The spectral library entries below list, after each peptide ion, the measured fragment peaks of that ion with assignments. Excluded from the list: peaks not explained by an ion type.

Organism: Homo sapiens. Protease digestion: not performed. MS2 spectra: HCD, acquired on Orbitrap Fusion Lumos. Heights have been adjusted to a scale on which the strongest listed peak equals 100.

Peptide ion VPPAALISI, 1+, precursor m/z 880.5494
169.13	27	a2
197.13	26	b2
240.13	16	int(PAA)
266.15	31	int(PPA)
294.18	7	b3
337.19	61	int(PPAA)
337.22	7	a4
353.22	22	int(PAAL)
365.22	16	b4
408.26	10	a5
436.25	34	b5
450.27	100	int(PPAAL)
466.30	11	int(PAALI)
521.35	29	a6
549.34	86	b6
563.35	79	int(PPAALI)
634.43	19	a7
662.42	59	b7
684.43	6	y7
731.44	13	b8-H2O
749.46	11	b8
781.48	71	y8
How sure: near certain, 99%

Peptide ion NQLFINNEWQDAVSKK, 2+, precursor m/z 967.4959
120.08	41	imm. F
129.10	44	y1-H2O
226.08	32	b2-NH3
228.13	15	int(IN)
243.11	100	b2
339.17	18	b3-NH3
356.19	77	b3
362.24	15	y3
461.31	12	y4
503.26	28	b4
532.35	24	y5
647.37	25	y6
775.43	13	y7
961.52	20	y8
1090.54	19	y9
1204.60	23	y10
1301.63	13	y11-NH3
1318.64	65	y11
1431.72	50	y12
1561.77	12	y13-NH3
1578.79	45	y13
1691.86	17	y14
How sure: near certain, 99%

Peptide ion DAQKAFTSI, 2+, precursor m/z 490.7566
120.08	17	imm. F
132.10	81	y1
159.08	77	a2
161.09	7	int(TS-CO)
171.08	6	int(TS-H2O)
187.07	43	b2
189.09	16	int(TS)
201.12	16	y2-H2O
219.13	100	y2
315.13	19	b3
320.18	7	y3
328.20	7	int(AQK)
416.20	6	b8-H2O²⁺
443.23	8	b4
448.25	12	int(KAFT)
496.25	19	b5-H2O
514.26	28	b5
633.34	6	a6
661.33	32	b6
666.38	40	y6
744.37	32	b7-H2O
762.38	24	b7
776.43	10	y7-H2O
777.42	13	y7-NH3
794.44	19	y7
831.40	19	b8-H2O
849.41	17	b8
How sure: near certain, 99%

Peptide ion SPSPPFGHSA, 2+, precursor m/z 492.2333
110.07	6	imm. H
120.08	7	imm. F
157.10	55	a2
167.08	8	b2-H2O
177.09	7	y2
185.09	57	b2
254.11	10	b3-H2O
272.12	20	b3
347.67	14	y7-H2O²⁺
356.67	64	y7²⁺
371.17	7	y4
391.19	10	y8-H2O²⁺
400.19	5	y8²⁺
439.21	7	int(PFGH)
448.72	5	y9²⁺
518.24	6	y5
536.26	5	int(PPFGH)
597.28	9	y6-H2O
615.29	63	y6
623.29	6	int(PPFGHS)
694.33	6	y7-H2O
712.34	100	y7
781.36	6	y8-H2O
799.37	31	y8
How sure: near certain, 99%